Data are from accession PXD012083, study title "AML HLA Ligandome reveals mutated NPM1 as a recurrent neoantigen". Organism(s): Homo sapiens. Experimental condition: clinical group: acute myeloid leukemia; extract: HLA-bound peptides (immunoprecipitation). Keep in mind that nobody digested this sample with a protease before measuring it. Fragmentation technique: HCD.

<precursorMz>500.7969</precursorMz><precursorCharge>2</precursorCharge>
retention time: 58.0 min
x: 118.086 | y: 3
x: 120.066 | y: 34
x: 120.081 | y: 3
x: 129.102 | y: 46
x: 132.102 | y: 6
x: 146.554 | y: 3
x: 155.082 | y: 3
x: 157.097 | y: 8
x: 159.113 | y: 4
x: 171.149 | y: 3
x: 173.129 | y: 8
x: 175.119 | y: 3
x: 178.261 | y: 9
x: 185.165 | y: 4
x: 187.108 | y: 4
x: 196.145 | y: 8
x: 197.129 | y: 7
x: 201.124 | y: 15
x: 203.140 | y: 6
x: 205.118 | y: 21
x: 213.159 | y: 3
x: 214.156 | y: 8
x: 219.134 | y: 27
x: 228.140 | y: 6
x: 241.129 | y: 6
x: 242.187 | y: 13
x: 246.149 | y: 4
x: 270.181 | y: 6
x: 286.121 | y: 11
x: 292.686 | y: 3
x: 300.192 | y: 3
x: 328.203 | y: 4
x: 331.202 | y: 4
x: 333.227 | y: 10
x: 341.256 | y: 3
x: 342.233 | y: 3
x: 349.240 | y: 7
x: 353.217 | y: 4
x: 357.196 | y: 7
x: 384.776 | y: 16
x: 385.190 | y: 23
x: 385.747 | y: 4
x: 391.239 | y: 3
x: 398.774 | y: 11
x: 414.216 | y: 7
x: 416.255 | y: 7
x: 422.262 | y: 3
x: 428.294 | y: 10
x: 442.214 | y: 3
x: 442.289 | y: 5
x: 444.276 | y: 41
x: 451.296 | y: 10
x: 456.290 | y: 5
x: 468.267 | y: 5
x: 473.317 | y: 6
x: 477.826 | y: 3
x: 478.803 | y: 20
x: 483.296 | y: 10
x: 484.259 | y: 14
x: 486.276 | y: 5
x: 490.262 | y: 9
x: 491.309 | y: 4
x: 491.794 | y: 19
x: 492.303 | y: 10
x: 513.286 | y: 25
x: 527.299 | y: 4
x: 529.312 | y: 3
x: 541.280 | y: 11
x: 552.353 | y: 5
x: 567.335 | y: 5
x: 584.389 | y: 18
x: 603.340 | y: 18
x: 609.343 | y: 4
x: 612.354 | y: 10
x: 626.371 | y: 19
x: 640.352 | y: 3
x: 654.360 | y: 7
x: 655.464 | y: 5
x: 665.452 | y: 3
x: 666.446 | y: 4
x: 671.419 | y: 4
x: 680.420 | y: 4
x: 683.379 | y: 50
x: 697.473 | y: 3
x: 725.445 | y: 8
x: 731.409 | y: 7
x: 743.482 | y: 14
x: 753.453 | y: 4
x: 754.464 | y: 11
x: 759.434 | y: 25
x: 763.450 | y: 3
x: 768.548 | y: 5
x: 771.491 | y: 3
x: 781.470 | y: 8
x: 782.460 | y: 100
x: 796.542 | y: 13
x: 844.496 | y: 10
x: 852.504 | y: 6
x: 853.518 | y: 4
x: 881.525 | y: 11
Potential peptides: {"GVLKPGMVVT": 0.98}
Modified residues: none | Elemental formula: C45H81N11O12S | Monoisotopic mass: 999.5787 Da | Precursor error: +0.6 ppm | Intensity explained: 36% | Bond coverage: 5 of 9 | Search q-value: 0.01 | Precursor neutral mass: 999.579 Da | Residues whose order the peaks leave open: G1-V2, K4-G6, M7-V8
Assignments: y(1) = 120.066, y(2) = 219.134, y(7) = 731.409, y(8) = 844.496, b(2) = 157.097, b(3) = 270.181, b(6) = 552.353, b(8) = 782.460, b(9) = 881.525, y(2)-H2O = 201.124, y(3)-H2O = 300.192, a(2) = 129.102, a(3) = 242.187, a(8) = 754.464, precursor-H2O^2 = 491.794, int(PGM) = 286.121, int(VLK) = 341.256, int(PGMV) = 385.190, int(KPGM) = 414.216, int(PGMVV) = 484.259